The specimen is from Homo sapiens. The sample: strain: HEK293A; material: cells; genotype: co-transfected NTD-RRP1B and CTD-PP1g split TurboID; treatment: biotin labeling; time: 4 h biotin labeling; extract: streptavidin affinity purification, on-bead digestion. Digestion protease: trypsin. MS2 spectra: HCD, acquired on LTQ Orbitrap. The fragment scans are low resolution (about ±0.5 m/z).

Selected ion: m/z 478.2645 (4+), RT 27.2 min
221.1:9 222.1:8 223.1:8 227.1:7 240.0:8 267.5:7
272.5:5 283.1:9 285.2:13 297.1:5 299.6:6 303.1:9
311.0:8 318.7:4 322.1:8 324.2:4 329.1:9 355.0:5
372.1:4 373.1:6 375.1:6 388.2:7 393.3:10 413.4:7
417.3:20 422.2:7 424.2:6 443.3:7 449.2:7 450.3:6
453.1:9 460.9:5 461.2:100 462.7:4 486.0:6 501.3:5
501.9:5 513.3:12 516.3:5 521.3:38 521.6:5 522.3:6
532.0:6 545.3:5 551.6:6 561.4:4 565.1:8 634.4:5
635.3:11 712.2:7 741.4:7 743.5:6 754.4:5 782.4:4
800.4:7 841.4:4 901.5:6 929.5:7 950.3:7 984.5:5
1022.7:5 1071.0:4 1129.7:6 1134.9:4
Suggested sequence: SLKKADVEEEFLAFRK, probability 0.99
Modified residues: none
Calculated monoisotopic mass: 1909.0309 Da
Precursor error: -1.1 ppm
Share of listed intensity explained: 17%
Bonds covered: 4 of 15
From protein: Proliferation marker protein Ki-67 (MKI67, P46013)
Location: 1880-1895
Organism: Homo sapiens
Order not shown by the fragments: S1-K3, K4-E10, F11-L12, A13-F14, R15-K16
Assigned peaks: 285.2 (y2-H2O) | 303.1 (y2) | 329.1 (b3) | 417.3 (y10-H2O^3) | 521.3 (y4) | 1129.7 (b10)